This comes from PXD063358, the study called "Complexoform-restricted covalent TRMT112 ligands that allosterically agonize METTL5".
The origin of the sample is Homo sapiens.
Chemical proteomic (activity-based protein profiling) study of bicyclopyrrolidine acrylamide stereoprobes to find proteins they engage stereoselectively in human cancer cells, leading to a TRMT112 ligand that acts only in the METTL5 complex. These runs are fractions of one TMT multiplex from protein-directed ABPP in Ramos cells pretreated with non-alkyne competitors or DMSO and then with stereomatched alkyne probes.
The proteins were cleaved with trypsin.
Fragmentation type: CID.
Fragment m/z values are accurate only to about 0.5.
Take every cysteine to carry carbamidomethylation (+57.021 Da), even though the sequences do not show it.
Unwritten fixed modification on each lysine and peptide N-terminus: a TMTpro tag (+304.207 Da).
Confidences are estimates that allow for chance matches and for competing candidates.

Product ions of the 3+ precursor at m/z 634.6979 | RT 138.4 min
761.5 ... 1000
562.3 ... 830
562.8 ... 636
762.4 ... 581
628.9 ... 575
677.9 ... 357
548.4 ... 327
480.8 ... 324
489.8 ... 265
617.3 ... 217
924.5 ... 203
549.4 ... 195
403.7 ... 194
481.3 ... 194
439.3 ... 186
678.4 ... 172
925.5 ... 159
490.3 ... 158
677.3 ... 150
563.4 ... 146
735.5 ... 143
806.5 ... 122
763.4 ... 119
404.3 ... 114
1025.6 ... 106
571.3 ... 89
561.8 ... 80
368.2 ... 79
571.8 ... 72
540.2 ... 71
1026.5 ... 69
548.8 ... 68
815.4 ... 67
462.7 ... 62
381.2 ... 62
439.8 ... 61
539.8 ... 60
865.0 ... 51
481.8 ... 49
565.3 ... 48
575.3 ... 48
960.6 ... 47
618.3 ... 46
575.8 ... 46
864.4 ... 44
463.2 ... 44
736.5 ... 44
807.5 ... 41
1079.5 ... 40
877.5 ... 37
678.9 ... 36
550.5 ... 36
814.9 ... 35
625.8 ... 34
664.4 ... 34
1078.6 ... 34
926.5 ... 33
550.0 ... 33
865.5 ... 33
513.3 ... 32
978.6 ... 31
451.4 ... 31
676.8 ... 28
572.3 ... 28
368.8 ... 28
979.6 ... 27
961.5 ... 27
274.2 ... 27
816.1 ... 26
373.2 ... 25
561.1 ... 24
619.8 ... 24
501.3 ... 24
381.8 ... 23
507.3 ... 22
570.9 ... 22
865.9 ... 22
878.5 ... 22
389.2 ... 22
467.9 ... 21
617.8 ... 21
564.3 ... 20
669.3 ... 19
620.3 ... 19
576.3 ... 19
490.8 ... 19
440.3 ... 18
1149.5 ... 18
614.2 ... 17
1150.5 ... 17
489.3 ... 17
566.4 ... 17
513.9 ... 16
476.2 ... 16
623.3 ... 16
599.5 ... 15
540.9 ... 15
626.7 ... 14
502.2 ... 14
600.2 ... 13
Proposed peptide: IFAVAATYPYQVVR
Confidence: near certain, 99%
PTMs: only the fixed ones
Monoisotopic mass: 1901.0736 Da
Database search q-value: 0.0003
Protein match: Solute carrier family 25 member 32 (SLC25A32, Q9H2D1)
Fragment assignments:
y2: 274.2
y3: 373.2
b5^2: 403.7
b6^2: 439.3
y7^2: 462.7
b7-H2O^2: 480.8
b7^2: 489.8
y4: 501.3
y8^2: 513.3
y9^2: 548.8
b8-H2O^2: 562.3
b2: 565.3
b2 isotope: 566.4
b8^2: 571.3
p-H2O^3: 628.9
y5: 664.4
b4: 735.5
b4 isotope: 736.5
y6: 761.5
y6 isotope: 762.4
b5: 806.5
b5 isotope: 807.5
b6: 877.5
b6 isotope: 878.5
y7: 924.5
b7-H2O: 960.6
b7-H2O isotope: 961.5
b7: 978.6
y8: 1025.6
y8 isotope: 1026.5